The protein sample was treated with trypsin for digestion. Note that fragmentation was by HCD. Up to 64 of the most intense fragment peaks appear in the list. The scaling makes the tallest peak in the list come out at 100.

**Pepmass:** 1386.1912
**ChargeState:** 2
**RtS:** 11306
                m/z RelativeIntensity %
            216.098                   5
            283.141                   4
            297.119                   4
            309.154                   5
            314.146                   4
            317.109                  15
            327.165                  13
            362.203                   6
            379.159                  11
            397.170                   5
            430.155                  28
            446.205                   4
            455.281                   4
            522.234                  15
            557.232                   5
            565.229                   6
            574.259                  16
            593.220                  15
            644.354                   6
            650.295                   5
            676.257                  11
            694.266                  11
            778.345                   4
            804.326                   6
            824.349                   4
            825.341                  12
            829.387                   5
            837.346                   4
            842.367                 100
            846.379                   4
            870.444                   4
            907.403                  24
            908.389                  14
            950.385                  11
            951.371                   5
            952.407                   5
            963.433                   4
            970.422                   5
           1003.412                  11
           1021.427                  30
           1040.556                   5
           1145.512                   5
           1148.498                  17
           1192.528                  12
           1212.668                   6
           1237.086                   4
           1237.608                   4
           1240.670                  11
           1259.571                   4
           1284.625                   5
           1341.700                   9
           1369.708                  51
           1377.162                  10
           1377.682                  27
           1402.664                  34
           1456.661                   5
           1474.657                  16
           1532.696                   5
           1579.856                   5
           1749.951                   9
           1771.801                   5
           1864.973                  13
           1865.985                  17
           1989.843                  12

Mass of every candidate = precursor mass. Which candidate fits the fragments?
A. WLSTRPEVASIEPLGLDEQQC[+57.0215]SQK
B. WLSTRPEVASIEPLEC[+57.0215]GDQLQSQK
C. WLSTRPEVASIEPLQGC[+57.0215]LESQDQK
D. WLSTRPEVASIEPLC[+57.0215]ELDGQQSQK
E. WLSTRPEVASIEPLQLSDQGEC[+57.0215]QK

WLSTRPEVASIEPLGLDEQQC[+57.0215]SQK, listed as A.

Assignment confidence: firm
Peak assignments: 1369.708 = b(12), 1402.664 = y(12), 1377.682 = prec-17^2, 907.403 = y(7), 1865.985 = b(17)+i, 522.234 = y(4), 1864.973 = b(17), 1192.528 = y(10), 1240.670 = b(11), 1377.162 = prec-18^2, 1749.951 = b(16), 644.354 = b(5), 1212.668 = a(11), 362.203 = y(3), 650.295 = y(5), 1040.556 = b(9), 1579.856 = b(14), 1284.625 = y(23)-17^2, 778.345 = y(6), 870.444 = b(7)